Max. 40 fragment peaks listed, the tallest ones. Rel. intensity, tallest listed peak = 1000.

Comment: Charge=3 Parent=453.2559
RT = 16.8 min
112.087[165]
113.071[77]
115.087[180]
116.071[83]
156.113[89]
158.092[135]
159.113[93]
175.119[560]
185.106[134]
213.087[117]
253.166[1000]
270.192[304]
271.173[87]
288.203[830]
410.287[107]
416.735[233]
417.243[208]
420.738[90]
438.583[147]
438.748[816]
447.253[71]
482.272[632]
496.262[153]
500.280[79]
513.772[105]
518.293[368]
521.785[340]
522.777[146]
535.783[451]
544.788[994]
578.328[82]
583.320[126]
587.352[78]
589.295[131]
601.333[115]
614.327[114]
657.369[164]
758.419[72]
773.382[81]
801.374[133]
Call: IRPDTTRTELR
ID confidence: 0.99
Competing matches: n/a
Modifications: none
Elemental formula: C56H100N20O19
Theoretical neutral mass: 1356.7474 Da
Precursor mass error: -1.1 ppm
Cleavages seen: 8 of 10
Neutral mass: 1356.746 Da
Residues the ladder does not order: I1-R2, T6-R7
Fragment assignments:
y1 +R	175.119
y2 +L	288.203
y3 +E	417.243
y4 +T	518.293
y7^2 +TTR	438.748
y8^2 +D	496.262
y9^2 +P	544.788
b2 +IR	270.192
b4 +PD	482.272
b5 +T	583.320
b7^2 +TR	420.738
b9^2 +TE	535.783
y1-NH3	158.092
y2-NH3	271.173
y4-H2O	500.280
y5-NH3	657.369
y6-NH3	758.419
y10-NH3^2	614.327
b2-NH3	253.166
p-H2O^3	447.253
int(PD)	213.087
imm(R-NH3)	112.087

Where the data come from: Sample conditions: run type: standard. Precursor fragmentation: HCD. The peptides are synthetic standards.